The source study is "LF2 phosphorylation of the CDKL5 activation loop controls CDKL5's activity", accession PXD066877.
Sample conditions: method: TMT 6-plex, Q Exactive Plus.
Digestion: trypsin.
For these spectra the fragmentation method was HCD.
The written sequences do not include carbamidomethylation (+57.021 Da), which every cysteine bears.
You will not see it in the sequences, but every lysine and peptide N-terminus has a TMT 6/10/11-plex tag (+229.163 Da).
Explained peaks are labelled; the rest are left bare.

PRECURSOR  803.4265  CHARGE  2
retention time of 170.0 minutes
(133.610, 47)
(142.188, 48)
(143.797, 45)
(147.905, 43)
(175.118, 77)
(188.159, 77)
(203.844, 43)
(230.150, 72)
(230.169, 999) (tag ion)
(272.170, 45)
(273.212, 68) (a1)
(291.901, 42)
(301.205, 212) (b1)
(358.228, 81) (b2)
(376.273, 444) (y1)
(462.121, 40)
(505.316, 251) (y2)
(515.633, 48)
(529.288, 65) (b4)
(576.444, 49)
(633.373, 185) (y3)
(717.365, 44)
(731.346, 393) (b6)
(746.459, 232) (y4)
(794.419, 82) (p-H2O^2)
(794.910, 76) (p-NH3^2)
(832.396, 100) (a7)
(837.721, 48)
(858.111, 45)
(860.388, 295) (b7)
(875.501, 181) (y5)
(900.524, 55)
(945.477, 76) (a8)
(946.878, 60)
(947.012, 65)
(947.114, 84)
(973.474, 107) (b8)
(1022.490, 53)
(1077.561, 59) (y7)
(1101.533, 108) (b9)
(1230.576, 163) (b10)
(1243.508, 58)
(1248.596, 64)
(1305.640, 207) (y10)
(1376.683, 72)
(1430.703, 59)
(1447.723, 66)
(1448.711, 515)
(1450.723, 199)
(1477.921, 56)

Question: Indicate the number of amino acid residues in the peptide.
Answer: It has 11 residues.

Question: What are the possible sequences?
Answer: AGGNSDELQEK
Est. probability: 99%

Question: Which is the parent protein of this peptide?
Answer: serine--tRNA ligase (CHLRE_03g189400v5, A8IRT6), residues 69 to 79.

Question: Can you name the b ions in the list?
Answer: b1, b2, b4, b6, b7, b8, b9 and b10.

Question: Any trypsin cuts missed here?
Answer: None present.

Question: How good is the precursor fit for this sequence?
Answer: The computed m/z is 803.4279; the error is therefore -1.7 ppm.